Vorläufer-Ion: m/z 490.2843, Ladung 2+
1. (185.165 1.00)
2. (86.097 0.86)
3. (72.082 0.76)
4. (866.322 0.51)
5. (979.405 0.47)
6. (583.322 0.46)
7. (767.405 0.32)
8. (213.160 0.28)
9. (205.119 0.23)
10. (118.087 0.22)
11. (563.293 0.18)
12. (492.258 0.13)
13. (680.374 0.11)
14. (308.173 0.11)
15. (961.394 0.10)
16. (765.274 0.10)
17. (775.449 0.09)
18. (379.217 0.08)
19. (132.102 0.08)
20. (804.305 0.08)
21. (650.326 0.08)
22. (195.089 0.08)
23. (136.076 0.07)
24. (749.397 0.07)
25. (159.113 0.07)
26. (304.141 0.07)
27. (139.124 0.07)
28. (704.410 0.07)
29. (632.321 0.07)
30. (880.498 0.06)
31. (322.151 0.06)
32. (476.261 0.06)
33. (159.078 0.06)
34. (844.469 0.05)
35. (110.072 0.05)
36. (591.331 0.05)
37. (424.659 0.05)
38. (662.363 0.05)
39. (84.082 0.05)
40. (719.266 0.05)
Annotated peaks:
| m/z | ion |
|---|---|
| 118.09 | y1 +V |
| 205.12 | y2 +S |
| 583.32 | y6 |
| 680.37 | y7 +P |
| 767.41 | y8 +S |
| 880.50 | y9 +I |
| 213.16 | b2 +VI |
| 591.33 | b6 |
| 704.41 | b7 +I |
| 775.45 | b8 +A |
| 662.36 | y7-18 |
| 749.40 | y8-18 |
| 844.47 | b9-18 |
| 185.17 | a2 |
| 159.08 | AS internal |
| 195.09 | HG internal |
| 304.14 | SPH-18 internal |
| 308.17 | HGI internal |
| 322.15 | SPH internal |
| 476.26 | PHGIA internal |
| 563.29 | PHGIAS internal |
| 72.08 | imm V |
| 86.10 | imm L/I |
| 110.07 | imm H |
ID: VISPHGIASV
Conf.: high
Other candidates: none close
PTMs: none
Mass error: +4.3 ppm
Intensity explained: 72%
Protein match: Glia-derived nexin (SERPINE2, P07093)
Residues: 52-61
Protein's organism: Homo sapiens

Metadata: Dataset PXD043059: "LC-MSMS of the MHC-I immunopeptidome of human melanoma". The analysed material came from Homo sapiens. Sample details: extract: MHC class I immunoprecipitated peptides. The peptides went into the measurement without being digested by a protease. Instrument used: orbitrap.